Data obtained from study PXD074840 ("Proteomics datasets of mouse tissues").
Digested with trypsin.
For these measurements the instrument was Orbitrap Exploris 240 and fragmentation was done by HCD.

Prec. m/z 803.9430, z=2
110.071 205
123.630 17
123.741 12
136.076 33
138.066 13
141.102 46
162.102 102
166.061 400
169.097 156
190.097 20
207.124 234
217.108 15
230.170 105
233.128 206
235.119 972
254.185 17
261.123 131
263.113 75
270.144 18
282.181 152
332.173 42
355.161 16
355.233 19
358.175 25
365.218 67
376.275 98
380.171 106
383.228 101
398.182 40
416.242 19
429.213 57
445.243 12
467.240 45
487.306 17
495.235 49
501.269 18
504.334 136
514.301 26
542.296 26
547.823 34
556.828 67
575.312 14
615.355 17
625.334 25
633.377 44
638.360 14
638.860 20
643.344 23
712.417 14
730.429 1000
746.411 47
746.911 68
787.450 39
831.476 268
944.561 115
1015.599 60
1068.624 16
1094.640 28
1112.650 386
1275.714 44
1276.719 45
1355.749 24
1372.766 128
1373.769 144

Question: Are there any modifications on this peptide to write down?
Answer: Yes, report a TMT 6/10/11-plex tag on K12.

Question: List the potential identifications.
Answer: PHPYPALTPEQK(+229.16)
Confidence in the match: confident, 99%
Competing matches: n/a

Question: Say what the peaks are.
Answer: imm. H 110.071 | imm. Y 136.076 | internal-PA-CO 141.102 | internal-PA 169.097 | a(2) 207.124 | b(2)-H2O 217.108 | cleaved tag 230.170 | internal-PY-CO 233.128 | b(2) 235.119 | internal-PY 261.123 | internal-PAL 282.181 | b(3) 332.173 | internal-PEQ 355.161 | internal-PYP 358.175 | y(1) 376.275 | internal-PALT 383.228 | internal-HPY 398.182 | internal-PYPA 429.213 | internal-YPAL 445.243 | a(4) 467.240 | y(2)-NH3 487.306 | b(4) 495.235 | y(2) 504.334 | internal-PYPAL 542.296 | y(8)-H2O(2+) 547.823 | y(8)(2+) 556.828 | y(3) 633.377 | y(9)(2+) 638.360 | y(9)(2+) M+1 638.860 | internal-PYPALT 643.344 | y(4)-H2O 712.417 | y(4) 730.429 | y(11)-H2O(2+) 746.411 | y(11)-H2O(2+) M+1 746.911 | y(5) 831.476 | y(6) 944.561 | y(7) 1015.599 | y(8)-H2O 1094.640 | y(8) 1112.650 | y(9) 1275.714 | y(9) M+1 1276.719 | y(10)-NH3 1355.749 | y(10) 1372.766 | y(10) M+1 1373.769

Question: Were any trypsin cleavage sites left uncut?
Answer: Count: 0.

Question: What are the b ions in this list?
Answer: b2, b3 and b4.

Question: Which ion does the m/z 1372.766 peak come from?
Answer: The signal at m/z 1372.766 is annotated y(10): the last 10 residues (PYPALTPEQK), charge 1+.

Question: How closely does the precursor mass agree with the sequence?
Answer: theoretical_mz=803.9432; error=-0.2 ppm.